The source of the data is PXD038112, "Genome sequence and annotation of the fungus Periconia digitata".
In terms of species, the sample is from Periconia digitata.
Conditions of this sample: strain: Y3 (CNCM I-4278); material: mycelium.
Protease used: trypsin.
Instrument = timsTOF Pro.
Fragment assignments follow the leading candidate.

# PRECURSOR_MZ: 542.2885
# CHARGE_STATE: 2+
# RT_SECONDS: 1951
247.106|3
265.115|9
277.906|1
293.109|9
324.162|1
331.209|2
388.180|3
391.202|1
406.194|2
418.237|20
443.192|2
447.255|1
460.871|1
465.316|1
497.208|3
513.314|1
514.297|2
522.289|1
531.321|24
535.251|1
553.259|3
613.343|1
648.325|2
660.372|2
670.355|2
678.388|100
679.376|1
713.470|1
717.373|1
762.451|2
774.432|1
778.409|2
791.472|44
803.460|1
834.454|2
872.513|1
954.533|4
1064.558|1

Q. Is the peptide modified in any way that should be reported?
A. No, nothing to report.

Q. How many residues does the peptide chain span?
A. It has 9 residues.

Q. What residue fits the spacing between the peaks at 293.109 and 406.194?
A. The gap equals 113.085 and corresponds to leucine or isoleucine (L/I), which has a residue mass of 113.084.

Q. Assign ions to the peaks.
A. 265.12 is a2+ | 293.11 is b2+ | 331.21 is y3+ | 388.18 is b3-H2O+ | 406.19 is b3+ | 418.24 is y4+ | 447.26 is int. FLSV | 513.31 is y5-H2O+ | 514.30 is y5-NH3+ | 531.32 is y5+ | 535.25 is b4-H2O+ | 553.26 is b4+ | 660.37 is y6-H2O+ | 678.39 is y6+ | 791.47 is y7+ | 954.53 is y8+

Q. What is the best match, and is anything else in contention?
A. EYIFLSVGR, very strong